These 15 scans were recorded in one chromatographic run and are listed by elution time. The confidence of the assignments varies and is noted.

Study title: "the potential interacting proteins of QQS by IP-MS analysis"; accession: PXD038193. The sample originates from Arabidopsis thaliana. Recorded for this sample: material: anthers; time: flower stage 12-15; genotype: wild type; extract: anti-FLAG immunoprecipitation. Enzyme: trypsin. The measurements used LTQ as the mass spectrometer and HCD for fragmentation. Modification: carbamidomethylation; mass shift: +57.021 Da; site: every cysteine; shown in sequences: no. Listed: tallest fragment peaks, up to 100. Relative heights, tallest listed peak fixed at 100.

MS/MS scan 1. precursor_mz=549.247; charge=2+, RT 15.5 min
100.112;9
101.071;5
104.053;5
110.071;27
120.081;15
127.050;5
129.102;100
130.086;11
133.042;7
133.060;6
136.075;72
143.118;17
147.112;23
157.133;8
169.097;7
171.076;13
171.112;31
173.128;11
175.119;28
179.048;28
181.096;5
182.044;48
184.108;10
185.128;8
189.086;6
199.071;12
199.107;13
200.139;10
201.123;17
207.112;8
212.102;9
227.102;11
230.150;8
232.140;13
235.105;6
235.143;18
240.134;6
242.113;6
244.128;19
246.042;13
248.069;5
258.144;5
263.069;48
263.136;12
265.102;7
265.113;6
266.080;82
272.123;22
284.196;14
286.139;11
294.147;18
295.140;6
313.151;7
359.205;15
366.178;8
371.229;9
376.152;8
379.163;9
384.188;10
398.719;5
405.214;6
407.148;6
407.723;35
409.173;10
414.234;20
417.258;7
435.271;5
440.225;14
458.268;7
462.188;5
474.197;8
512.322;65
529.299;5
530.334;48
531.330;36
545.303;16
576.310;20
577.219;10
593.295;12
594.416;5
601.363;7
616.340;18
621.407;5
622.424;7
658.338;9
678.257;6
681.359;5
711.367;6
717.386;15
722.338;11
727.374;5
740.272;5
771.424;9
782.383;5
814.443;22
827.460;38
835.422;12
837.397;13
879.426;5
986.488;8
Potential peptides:
#1 DM[Oxidation]IEAIDM[Oxidation]K	90%
PTMs: oxidation on M2 and oxidation on M8; Intensity explained: 20%; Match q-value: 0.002; Neutral mass: 1096.479 Da
Labelled peaks: 129.102 y1-H2O | 263.069 b2 | 147.112 y1 | 294.147 y2 | 593.295 y5 | 199.071 b2-CH4SO | 835.422 y7 | 130.086 y1-NH3 | 722.338 y6 | 409.173 y3 | 771.424 y7-CH4SO | 658.338 y6-CH4SO | 230.150 y2-CH4SO | 376.152 b3 | 529.299 y5-CH4SO | 104.053 imm. M

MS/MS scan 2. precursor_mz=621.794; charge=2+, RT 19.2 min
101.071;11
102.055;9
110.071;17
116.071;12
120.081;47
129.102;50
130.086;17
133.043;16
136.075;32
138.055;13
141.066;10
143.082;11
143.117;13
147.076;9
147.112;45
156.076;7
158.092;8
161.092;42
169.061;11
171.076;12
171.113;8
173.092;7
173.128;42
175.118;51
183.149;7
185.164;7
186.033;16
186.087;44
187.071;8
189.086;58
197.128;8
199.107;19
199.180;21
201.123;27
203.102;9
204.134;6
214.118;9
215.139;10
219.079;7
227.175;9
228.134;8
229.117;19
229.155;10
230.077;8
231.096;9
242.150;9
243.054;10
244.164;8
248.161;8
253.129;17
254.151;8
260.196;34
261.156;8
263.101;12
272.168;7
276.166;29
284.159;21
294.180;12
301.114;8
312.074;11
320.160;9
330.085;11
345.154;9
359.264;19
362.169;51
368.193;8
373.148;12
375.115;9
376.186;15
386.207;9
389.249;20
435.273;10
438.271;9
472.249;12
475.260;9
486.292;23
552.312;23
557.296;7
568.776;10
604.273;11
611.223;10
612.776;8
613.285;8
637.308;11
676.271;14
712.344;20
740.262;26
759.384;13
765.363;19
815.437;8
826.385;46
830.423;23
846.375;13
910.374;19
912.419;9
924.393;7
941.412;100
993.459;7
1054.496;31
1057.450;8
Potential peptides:
#1 TSIDNCYITR	99%
PTMs: only the fixed ones; Intensity explained: 30%; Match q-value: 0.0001; Neutral mass: 1241.573 Da
Labelled peaks: 941.412 y7 | 189.086 b2 | 175.118 y1 | 826.385 y6 | 161.092 a2 | 136.075 imm. Y | 1054.496 y8 | 276.166 y2 | 552.312 y4 | 284.159 b3-H2O | 712.344 y5 | 389.249 y3 | 133.043 imm. C(cam) | 171.076 b2-H2O | 158.092 y1-NH3 | 924.393 y7-NH3

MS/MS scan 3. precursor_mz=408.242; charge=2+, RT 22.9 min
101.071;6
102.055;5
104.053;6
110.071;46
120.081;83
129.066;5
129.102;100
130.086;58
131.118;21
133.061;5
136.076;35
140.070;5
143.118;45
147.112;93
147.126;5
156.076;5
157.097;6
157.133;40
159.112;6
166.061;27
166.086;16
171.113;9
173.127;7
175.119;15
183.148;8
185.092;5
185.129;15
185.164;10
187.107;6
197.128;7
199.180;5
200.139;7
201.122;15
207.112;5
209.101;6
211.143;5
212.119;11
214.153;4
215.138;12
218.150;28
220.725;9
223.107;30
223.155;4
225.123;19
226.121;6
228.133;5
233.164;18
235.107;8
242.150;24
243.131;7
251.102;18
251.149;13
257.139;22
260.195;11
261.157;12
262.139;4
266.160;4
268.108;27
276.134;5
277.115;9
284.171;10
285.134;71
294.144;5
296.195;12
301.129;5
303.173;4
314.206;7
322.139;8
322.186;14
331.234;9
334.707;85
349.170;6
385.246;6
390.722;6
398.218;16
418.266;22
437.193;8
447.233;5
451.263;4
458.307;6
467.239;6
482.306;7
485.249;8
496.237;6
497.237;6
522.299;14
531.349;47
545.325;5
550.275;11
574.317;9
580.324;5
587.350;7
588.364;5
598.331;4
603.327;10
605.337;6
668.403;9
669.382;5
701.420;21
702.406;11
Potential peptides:
#1 FHLSLAK	99%
PTMs: none; Intensity explained: 53%; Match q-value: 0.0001; Neutral mass: 814.469 Da
Labelled peaks: 129.102 y1-H2O | 147.112 y1 | 334.707 y6^2 | 120.081 imm. F | 285.134 b2 | 130.086 y1-NH3 | 531.349 y5 | 110.071 imm. H | 157.133 internal-LA-CO | 218.150 y2 | 418.266 y4 | 257.139 a2 | 398.218 b3 | 201.122 y2-NH3 | 185.129 internal-LA | 251.149 internal-HL | 331.234 y3 | 668.403 y6 | 485.249 b4 | 200.139 y2-H2O | 314.206 y3-NH3 | 243.131 b4^2 | 467.239 b4-H2O | 385.246 internal-LSLA | 580.324 b5-H2O | 223.155 internal-HL-CO | 598.331 b5 | 451.263 internal-HLSL

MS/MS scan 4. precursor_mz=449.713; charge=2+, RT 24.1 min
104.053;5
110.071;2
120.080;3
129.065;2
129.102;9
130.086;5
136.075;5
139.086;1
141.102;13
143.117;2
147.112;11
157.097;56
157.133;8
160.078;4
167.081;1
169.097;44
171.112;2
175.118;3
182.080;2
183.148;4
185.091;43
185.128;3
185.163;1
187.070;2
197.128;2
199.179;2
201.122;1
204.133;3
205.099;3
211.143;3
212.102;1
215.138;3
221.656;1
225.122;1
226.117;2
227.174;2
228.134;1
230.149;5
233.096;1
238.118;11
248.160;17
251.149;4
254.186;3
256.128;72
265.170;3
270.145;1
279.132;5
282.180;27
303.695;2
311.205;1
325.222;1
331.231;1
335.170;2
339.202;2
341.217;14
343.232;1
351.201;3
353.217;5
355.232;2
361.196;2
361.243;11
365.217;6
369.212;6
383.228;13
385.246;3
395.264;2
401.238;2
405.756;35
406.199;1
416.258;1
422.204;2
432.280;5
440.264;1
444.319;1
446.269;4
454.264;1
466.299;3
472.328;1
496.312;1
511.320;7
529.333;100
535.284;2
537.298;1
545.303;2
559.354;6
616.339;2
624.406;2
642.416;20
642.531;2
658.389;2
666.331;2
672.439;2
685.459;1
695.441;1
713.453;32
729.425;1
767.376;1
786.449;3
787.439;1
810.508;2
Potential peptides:
#1 MTMLSMGK	90%
PTMs: none; Intensity explained: 6%; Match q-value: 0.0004; Neutral mass: 897.411 Da
Labelled peaks: 147.112 y1 | 129.102 y1-H2O | 104.053 imm. M | 130.086 y1-NH3 | 205.099 a2 | 204.133 y2 | 666.331 y6 | 422.204 y4 | 335.170 y3 | 535.284 y5 | 767.376 y7 | 233.096 b2
Probably mixed in: SPAIPALTK [z=2] - 185.091 b2 | 248.160 y2 | 256.128 b3 | 361.243 y3 | 369.212 b4 | 432.280 y4 | 529.333 y5 | 537.298 b6 | 642.416 y6 | 713.453 y7 | 810.508 y8

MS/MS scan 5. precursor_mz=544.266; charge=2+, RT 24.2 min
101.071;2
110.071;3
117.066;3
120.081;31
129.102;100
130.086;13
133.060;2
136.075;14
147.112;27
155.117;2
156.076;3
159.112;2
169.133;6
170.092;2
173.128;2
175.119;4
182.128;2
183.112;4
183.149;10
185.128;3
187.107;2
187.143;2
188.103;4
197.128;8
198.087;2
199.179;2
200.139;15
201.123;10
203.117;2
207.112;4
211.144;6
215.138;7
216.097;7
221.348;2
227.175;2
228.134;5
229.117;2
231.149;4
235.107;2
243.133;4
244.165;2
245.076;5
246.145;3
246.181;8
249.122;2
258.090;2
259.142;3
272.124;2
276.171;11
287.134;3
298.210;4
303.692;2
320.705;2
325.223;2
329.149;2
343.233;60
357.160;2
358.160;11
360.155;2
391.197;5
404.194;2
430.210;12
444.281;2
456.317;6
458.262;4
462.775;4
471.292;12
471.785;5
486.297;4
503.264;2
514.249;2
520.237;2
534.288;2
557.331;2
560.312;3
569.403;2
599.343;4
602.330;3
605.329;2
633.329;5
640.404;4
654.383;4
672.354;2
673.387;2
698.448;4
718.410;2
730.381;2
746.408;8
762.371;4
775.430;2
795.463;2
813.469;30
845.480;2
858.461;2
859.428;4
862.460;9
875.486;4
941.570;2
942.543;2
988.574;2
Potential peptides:
#1 DIPCVVCPK	90%
PTMs: only the fixed ones; Intensity explained: 29%; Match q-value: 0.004; Neutral mass: 1086.517 Da
Labelled peaks: 129.102 y1-H2O | 147.112 y1 | 130.086 y1-NH3 | 430.210 y7^2 | 201.123 a2 | 762.371 y6 | 859.428 y7 | 602.330 y5 | 244.165 y2 | 404.194 y3 | 503.264 y4 | 229.117 b2
Probably mixed in: FKDEIIPVK [z=2] - 246.181 y2 | 276.171 b2 | 343.233 y3 | 391.197 b3 | 456.317 y4 | 520.237 b4 | 569.403 y5 | 746.408 b6 | 813.469 y7

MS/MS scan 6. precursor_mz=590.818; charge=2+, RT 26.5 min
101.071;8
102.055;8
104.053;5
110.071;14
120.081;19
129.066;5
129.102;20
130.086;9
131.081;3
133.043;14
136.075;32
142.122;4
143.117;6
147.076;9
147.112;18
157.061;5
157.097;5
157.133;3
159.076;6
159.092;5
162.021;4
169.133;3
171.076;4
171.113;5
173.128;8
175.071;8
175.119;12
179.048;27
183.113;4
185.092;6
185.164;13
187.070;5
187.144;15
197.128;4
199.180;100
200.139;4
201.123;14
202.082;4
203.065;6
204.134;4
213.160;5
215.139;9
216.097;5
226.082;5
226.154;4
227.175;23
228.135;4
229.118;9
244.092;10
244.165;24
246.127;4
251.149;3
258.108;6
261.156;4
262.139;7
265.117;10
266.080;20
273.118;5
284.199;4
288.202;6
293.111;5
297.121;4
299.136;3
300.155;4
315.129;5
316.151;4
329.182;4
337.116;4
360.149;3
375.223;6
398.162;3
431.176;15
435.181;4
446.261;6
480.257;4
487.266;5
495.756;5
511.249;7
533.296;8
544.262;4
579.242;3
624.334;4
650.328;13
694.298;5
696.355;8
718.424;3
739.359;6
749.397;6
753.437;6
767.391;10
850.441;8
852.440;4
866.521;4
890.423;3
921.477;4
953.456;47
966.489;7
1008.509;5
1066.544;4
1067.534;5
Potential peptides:
#1 LTNLDLSYNK	90%
PTMs: none; Intensity explained: 17%; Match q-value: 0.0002; Neutral mass: 1179.621 Da
Labelled peaks: 136.075 imm. Y | 129.102 y1-H2O | 147.112 y1 | 187.144 a2 | 130.086 y1-NH3 | 215.139 b2 | 966.489 y8 | 511.249 y4 | 739.359 y6 | 1067.534 y9 | 197.128 b2-H2O | 261.156 y2 | 624.334 y5 | 329.182 b3 | 852.440 y7
Probably mixed in: LIGEAYSAIDK [z=2] - 227.175 b2 | 262.139 y2 | 375.223 y3 | 446.261 y4 | 696.355 y6 | 767.391 y7 | 953.456 y9 | 1066.544 y10

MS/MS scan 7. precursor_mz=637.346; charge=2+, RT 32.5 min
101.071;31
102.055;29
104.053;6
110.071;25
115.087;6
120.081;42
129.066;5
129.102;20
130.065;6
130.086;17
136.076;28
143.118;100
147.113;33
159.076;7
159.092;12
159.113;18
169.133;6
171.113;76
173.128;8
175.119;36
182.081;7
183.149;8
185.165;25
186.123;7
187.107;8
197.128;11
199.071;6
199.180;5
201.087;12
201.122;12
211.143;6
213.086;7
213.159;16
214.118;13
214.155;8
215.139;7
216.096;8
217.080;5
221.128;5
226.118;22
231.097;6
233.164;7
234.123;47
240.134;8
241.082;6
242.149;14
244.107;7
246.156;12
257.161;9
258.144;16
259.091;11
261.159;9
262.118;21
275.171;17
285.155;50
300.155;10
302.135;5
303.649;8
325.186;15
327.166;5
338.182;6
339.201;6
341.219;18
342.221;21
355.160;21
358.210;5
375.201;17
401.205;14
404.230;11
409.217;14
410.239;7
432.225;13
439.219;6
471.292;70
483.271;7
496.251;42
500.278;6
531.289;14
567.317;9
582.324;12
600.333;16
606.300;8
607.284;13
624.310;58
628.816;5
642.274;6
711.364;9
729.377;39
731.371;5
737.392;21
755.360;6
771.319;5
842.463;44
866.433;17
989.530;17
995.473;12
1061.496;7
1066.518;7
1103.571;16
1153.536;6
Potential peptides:
#1 AVNFLEEPVQK	99%
PTMs: none; Intensity explained: 44%; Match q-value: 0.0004; Neutral mass: 1272.677 Da
Labelled peaks: 143.118 a2 | 171.113 b2 | 471.292 y4 | 285.155 b3 | 842.463 y7 | 120.081 imm. F | 729.377 y6 | 147.113 y1 | 101.071 imm. Q | 102.055 imm. E | 129.102 y1-H2O | 375.201 internal-NFL | 130.086 y1-NH3 | 275.171 y2 | 989.530 y8 | 600.333 y5 | 1103.571 y9 | 258.144 y2-NH3 | 325.186 internal-PVQ | 432.225 b4 | 582.324 y5-H2O | 404.230 a4 | 257.161 a3 | 711.364 y6-H2O
Probably mixed in: VAETPQESAEEIQSYAR [z=3] - 175.119 y1 | 246.156 y2 | 300.155 b3 | 401.205 b4 | 409.217 y3 | 496.251 y4 | 624.310 y5 | 737.392 y6 | 755.360 b7 | 866.433 y7 | 995.473 y8 | 1066.518 y9

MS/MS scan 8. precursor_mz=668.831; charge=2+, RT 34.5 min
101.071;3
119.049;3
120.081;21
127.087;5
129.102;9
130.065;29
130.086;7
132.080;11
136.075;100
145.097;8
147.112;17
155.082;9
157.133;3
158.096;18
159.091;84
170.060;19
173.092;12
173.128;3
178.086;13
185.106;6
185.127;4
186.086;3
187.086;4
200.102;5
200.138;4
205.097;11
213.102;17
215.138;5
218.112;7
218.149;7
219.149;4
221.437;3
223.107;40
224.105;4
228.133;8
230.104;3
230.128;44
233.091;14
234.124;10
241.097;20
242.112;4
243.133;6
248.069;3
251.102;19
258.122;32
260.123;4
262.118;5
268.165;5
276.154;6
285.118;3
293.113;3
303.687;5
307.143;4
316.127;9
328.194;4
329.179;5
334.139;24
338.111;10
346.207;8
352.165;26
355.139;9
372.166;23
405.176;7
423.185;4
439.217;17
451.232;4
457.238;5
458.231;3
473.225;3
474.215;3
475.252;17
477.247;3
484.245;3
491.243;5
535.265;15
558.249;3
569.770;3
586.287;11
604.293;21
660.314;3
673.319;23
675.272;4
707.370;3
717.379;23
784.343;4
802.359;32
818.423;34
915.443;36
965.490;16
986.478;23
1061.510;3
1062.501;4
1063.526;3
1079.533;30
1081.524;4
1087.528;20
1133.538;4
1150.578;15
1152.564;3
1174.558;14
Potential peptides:
#1 WANFTLEEQAK	99%
PTMs: none; Intensity explained: 38%; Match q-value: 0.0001; From protein: Trifunctional UDP-glucose 4,6-dehydratase/UDP-4-keto-6-deoxy-D-glucose 3,5-epimerase/UDP-4-keto-L-rhamnose-reductase RHM1 (RHM1, Q9SYM5); Species: Arabidopsis thaliana; Neutral mass: 1335.647 Da
Labelled peaks: 159.091 imm. W | 230.128 a2 | 818.423 y7 | 258.122 b2 | 1079.533 y9 | 372.166 b3 | 717.379 y6 | 120.081 imm. F | 604.293 y5 | 147.112 y1 | 475.252 y4 | 965.490 y8 | 1150.578 y10 | 586.287 y5-H2O | 355.139 b3-NH3 | 129.102 y1-H2O | 346.207 y3 | 218.149 y2 | 130.086 y1-NH3 | 457.238 y4-H2O | 329.179 y3-NH3 | 1133.538 y10-NH3 | 328.194 y3-H2O | 1062.501 y9-NH3 | 200.138 y2-H2O | 660.314 parent-NH3^2 | 458.231 y4-NH3 | 101.071 imm. Q | 1061.510 y9-H2O | 473.225 internal-TLEE

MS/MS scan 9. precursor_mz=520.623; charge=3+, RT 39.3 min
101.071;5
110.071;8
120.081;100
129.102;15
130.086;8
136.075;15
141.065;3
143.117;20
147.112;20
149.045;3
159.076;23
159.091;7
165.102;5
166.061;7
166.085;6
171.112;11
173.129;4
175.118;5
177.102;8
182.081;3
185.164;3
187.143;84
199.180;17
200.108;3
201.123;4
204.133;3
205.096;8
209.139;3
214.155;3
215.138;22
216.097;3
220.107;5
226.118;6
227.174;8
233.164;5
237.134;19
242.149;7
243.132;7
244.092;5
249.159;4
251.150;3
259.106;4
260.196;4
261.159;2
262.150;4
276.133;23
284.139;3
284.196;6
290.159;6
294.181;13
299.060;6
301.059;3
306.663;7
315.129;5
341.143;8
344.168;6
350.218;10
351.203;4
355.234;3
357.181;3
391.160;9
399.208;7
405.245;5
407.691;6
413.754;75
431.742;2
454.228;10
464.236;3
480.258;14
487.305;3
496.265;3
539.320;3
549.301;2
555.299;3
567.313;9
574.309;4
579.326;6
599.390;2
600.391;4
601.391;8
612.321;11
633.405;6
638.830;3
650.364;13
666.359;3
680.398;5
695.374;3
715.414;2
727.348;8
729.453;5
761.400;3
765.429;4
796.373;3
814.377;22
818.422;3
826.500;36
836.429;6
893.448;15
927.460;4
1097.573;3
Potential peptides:
#1 AVLEGVEFLDKPSR	90%
PTMs: none; Intensity explained: 18%; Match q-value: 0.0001; Neutral mass: 1558.847 Da
Labelled peaks: 120.081 imm. F | 143.117 a2 | 171.112 b2 | 284.196 b3 | 175.118 y1 | 574.309 y10^2 | 262.150 y2 | 487.305 y4 | 638.830 y11^2 | 695.374 y12^2 | 496.265 y8^2 | 431.742 y7^2 | 715.414 y6

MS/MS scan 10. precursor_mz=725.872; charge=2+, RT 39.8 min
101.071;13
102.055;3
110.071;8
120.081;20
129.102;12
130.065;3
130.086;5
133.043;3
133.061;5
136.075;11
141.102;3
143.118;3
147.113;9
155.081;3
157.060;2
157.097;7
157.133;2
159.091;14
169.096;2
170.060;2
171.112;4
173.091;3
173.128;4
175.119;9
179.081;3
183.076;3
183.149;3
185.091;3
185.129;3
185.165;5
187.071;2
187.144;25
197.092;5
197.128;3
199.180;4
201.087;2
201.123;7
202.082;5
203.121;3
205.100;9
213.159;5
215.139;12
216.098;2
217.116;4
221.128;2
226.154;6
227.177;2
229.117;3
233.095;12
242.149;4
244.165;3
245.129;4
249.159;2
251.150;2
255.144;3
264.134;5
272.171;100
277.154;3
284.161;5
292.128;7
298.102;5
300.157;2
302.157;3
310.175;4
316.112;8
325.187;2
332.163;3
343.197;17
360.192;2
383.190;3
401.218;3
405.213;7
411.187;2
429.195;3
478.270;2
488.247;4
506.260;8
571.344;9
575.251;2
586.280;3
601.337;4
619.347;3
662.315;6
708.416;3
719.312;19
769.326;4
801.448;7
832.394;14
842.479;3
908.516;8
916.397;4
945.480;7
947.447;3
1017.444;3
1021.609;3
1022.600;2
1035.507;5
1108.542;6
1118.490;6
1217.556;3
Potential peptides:
#1 TIQYLIGSGMDPR	99%
PTMs: none; Intensity explained: 43%; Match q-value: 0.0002; Neutral mass: 1449.729 Da
Labelled peaks: 272.171 y2 | 187.144 a2 | 719.312 y7 | 343.197 b3 | 832.394 y8 | 101.071 imm. Q | 215.139 b2 | 136.075 imm. Y | 175.119 y1 | 506.260 b4 | 945.480 y9 | 405.213 internal-IQY | 1108.542 y10 | 202.082 internal-GSG | 601.337 b5-H2O | 488.247 b4-H2O | 197.128 b2-H2O | 619.347 b5 | 255.144 y2-NH3 | 325.187 b3-H2O

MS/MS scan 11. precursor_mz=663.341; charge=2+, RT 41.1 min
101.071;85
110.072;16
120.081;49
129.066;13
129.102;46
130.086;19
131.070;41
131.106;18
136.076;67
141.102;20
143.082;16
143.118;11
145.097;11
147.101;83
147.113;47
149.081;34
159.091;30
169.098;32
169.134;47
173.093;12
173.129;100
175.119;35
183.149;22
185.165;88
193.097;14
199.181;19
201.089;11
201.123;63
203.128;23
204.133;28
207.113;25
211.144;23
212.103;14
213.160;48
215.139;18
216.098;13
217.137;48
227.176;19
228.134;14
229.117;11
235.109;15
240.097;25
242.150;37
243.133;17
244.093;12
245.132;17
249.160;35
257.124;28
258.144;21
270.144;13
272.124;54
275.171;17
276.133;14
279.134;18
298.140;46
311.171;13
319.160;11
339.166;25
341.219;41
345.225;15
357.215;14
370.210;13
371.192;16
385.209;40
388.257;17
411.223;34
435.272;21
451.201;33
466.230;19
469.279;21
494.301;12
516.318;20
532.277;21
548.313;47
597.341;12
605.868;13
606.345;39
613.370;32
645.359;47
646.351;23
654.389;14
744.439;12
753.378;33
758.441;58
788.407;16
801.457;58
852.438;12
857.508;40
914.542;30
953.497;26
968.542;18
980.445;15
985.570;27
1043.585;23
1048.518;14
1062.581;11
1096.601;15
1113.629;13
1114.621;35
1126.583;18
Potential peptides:
#1 LMQTVSSLFDGK	45%
#2 LMQTVSSIFDGK	45%
Neutral mass: 1324.667 Da
Labelled peaks for the leading candidate: 101.071 imm. Q | 120.081 imm. F | 217.137 a2 | 147.113 y1 | 129.102 y1-H2O | 753.378 y7 | 204.133 y2 | 953.497 y9 | 532.277 y10-H2O^2 | 130.086 y1-NH3 | 466.230 y4 | 245.132 b2 | 852.438 y8 | 319.160 y3
Probably mixed in: VLQQVIEQLQK [z=2] - 213.160 b2 | 275.171 y2 | 341.219 b3 | 388.257 y3 | 469.279 b4 | 516.318 y4 | 645.359 y5 | 758.441 y6 | 857.508 y7 | 985.570 y8 | 1113.629 y9

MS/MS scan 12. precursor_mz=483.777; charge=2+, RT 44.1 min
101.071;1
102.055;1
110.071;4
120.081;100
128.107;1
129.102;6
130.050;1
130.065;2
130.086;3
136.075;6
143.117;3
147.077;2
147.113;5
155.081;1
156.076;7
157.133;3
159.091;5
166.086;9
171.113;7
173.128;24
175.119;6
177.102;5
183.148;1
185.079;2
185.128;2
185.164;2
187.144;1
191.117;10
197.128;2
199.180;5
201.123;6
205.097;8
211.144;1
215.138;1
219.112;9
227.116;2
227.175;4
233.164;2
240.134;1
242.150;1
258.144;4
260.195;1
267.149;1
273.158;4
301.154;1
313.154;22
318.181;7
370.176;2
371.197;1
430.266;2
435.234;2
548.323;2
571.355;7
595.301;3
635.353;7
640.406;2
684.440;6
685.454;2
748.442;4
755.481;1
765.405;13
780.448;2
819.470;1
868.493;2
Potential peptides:
#1 FAISLLM[Oxidation]R	90%
PTMs: oxidation on M7; Intensity explained: 57%; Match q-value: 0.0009; Neutral mass: 965.539 Da
Labelled peaks: 120.081 imm. F | 173.128 internal-IS-CO | 191.117 a2 | 219.112 b2 | 318.181 y5^2 | 571.355 y5-CH4SO | 635.353 y5 | 201.123 internal-IS | 175.119 y1 | 684.440 y6-CH4SO | 199.180 internal-LL-CO | 227.175 internal-LL | 748.442 y6 | 157.133 internal-AI-CO | 548.323 y4 | 185.128 internal-AI | 435.234 y3 | 819.470 y7 | 755.481 y7-CH4SO

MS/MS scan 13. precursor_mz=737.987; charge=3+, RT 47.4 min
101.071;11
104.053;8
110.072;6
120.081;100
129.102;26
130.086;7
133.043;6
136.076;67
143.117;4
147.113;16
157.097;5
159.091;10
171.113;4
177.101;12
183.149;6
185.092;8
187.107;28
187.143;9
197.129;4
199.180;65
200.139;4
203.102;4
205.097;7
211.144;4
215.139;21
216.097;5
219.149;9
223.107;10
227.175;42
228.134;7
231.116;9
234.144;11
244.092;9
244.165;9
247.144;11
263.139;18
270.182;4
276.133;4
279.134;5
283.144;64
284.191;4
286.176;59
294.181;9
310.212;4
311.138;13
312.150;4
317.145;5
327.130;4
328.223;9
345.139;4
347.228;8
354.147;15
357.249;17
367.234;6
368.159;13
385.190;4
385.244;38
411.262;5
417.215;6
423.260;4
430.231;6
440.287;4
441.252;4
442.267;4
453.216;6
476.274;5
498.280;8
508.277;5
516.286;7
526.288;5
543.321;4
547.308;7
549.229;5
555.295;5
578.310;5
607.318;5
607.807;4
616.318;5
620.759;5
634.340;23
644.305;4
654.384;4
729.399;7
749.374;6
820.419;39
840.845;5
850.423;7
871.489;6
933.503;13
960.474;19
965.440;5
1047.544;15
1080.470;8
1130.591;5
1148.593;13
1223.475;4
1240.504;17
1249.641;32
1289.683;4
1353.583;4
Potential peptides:
#1 FYGFQDTICDDTGNHFFK	99%
PTMs: only the fixed ones; Intensity explained: 34%; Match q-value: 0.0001; Neutral mass: 2210.939 Da
Labelled peaks: 120.081 imm. F | 136.076 imm. Y | 283.144 a2 | 129.102 y1-H2O | 1240.504 y10 | 147.113 y1 | 368.159 b3 | 311.138 b2 | 101.071 imm. Q | 294.181 y2 | 1080.470 y9 | 130.086 y1-NH3 | 850.423 y7 | 749.374 y6 | 110.072 imm. H | 133.043 imm. C(cam) | 620.759 y10^2 | 840.845 y14-NH3^2 | 965.440 y8 | 578.310 y4 | 1223.475 y10-NH3 | 345.139 internal-QDT | 327.130 internal-QDT-H2O | 441.252 y3 | 1353.583 y11
Probably mixed in: ILTTNLWSAELSK [z=2] - 227.175 b2 | 234.144 y2 | 328.223 b3 | 347.228 y3 | 476.274 y4 | 547.308 y5 | 634.340 y6 | 820.419 y7 | 933.503 y8 | 1047.544 y9 | 1148.593 y10 | 1249.641 y11

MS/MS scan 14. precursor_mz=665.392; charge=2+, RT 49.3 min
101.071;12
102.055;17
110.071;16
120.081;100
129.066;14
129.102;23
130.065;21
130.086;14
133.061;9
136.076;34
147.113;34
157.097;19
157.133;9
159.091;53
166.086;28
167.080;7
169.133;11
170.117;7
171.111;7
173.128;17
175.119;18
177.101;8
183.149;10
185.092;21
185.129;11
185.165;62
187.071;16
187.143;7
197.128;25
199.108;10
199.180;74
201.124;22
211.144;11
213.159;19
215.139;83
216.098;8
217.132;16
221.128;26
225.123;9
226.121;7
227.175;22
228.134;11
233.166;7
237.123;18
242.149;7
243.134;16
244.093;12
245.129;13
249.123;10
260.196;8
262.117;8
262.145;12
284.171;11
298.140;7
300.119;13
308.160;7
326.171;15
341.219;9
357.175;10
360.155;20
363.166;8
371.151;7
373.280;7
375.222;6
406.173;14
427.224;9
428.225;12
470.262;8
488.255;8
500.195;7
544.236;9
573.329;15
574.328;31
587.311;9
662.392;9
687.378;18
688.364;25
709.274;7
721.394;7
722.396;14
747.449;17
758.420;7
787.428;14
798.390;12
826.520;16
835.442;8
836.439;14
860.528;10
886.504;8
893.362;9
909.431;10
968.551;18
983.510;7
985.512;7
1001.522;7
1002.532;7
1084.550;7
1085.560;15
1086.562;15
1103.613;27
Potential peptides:
#1 IINEICTILIK	90%
PTMs: only the fixed ones; Intensity explained: 17%; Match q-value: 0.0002; Neutral mass: 1328.769 Da
Labelled peaks: 199.180 a2 | 147.113 y1 | 1103.613 y9 | 129.102 y1-H2O | 227.175 b2 | 747.449 y6 | 102.055 imm. E | 130.086 y1-NH3 | 860.528 y7 | 341.219 b3 | 470.262 b4 | 260.196 y2 | 373.280 y3

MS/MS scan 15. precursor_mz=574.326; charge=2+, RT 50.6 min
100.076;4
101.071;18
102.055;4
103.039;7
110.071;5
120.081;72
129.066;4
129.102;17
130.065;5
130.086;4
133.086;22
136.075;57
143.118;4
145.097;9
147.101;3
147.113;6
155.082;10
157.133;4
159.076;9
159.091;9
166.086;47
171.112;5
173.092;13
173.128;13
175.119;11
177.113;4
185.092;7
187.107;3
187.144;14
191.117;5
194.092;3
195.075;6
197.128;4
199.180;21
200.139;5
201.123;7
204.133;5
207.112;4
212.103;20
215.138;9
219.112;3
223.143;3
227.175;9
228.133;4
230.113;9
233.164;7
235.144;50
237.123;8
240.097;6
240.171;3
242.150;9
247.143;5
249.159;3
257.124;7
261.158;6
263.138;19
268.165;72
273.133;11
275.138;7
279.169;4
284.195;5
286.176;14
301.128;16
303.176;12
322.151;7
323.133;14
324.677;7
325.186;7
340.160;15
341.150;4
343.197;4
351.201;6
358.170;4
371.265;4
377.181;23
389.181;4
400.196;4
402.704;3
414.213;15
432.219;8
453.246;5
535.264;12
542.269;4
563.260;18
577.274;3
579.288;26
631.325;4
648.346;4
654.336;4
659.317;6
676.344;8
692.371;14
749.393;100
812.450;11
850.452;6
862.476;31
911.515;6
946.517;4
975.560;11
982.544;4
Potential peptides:
#1 ATLIGLFEAGR	99%
PTMs: none; Intensity explained: 36%; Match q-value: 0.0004; Neutral mass: 1146.637 Da
Labelled peaks: 749.393 y7 | 268.165 b3-H2O | 120.081 imm. F | 862.476 y8 | 579.288 y5 | 414.213 y4-H2O | 692.371 y6 | 286.176 b3 | 173.092 b2 | 303.176 y3 | 175.119 y1 | 975.560 y9 | 155.082 b2-H2O | 145.097 a2 | 432.219 y4 | 284.195 internal-LIG | 102.055 imm. E